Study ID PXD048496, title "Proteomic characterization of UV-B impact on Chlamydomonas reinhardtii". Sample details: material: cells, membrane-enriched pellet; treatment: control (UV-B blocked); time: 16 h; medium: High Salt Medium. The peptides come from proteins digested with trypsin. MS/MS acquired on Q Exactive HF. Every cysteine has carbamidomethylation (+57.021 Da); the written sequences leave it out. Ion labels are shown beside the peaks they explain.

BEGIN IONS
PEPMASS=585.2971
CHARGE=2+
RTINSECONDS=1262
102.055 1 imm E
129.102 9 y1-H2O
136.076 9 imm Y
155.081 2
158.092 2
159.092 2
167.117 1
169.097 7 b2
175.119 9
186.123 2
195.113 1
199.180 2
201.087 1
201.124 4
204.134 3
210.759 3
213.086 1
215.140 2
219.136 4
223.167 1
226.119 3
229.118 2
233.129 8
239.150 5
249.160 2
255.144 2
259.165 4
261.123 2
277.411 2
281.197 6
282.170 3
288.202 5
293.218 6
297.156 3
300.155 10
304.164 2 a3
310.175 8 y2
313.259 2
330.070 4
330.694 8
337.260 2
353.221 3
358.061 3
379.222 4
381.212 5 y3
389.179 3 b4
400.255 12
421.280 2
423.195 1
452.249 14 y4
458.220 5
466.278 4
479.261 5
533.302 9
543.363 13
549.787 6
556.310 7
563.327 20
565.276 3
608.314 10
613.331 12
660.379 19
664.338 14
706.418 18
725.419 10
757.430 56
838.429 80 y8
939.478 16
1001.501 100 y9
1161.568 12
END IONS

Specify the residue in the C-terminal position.
Lysine, symbol K.

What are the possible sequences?
APYGSLEAAYK
Posterior probability: 99%

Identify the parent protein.
NADH-ubiquinone oxidoreductase chain 4 (ND4, P20113), residues 137 to 147; it is shared, with other genes numbering 1.

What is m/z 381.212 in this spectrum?
The ion observed at m/z 381.212 is y3. It represents the last 3 residues (AYK), charge 1+.